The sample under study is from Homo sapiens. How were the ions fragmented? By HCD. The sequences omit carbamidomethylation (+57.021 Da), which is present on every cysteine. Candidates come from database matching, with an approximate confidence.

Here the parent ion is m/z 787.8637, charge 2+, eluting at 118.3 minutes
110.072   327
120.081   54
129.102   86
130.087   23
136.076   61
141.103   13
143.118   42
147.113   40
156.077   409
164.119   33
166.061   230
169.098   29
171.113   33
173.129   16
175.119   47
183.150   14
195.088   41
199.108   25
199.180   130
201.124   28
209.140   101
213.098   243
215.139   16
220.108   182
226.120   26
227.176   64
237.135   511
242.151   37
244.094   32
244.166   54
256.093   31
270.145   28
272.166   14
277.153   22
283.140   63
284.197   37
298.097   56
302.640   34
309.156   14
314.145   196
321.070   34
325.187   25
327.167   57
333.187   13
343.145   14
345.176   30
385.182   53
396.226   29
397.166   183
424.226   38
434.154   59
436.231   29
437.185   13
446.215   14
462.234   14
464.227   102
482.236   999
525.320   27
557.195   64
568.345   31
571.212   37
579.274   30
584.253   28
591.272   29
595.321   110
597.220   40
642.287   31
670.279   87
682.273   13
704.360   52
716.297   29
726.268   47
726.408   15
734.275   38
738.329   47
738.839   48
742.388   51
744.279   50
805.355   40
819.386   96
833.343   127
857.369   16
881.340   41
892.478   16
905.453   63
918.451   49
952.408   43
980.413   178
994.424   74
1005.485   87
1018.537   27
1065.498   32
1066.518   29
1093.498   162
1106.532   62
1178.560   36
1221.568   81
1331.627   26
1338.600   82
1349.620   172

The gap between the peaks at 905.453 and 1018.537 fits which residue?
Observed difference: 113.084. Matching residue: leucine or isoleucine (L/I). Residue mass: 113.084.

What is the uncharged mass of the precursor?
Multiplying (m/z − 1.00728) by 2 gives a neutral mass of 1573.713 Da.

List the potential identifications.
VHCCLYFIPATGH, 0.99

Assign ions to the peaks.
110.07 is imm. H, 120.08 is imm. F, 136.08 is imm. Y, 141.10 is int PA-CO, 156.08 is y(1), 169.10 is int PA, 195.09 is y(2)-H2O, 209.14 is a(2), 213.10 is y(2), 237.14 is b(2), 270.15 is int PAT, 277.15 is int LY, 298.10 is int HC, 314.15 is y(3), 321.07 is int CC, 327.17 is int PATG, 385.18 is y(4), 397.17 is b(3), 424.23 is int LYF, 434.15 is int CCL, 437.19 is int CLY, 464.23 is y(5)-H2O, 482.24 is y(5), 557.20 is b(4), 571.21 is int HCCL, 584.25 is int CLYF, 595.32 is y(6), 597.22 is int CCLY, 642.29 is a(5), 670.28 is b(5), 738.33 is y(12)++, 742.39 is y(7), 833.34 is b(6), 905.45 is y(8), 980.41 is b(7), 1018.54 is y(9), 1065.50 is a(8), 1093.50 is b(8), 1178.56 is y(10), 1338.60 is y(11)

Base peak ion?
What appears at m/z 482.236 is y(5), namely the last 5 residues (PATGH), charge 1+.

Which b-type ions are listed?
b2, b3, b4, b5, b6, b7 and b8.

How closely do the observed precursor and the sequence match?
Since the calculated m/z is 787.8658, the error works out to -2.6 ppm.

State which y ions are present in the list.
y1, y2, y3, y4, y5, y6, y7, y8, y9, y10, y11 and y12.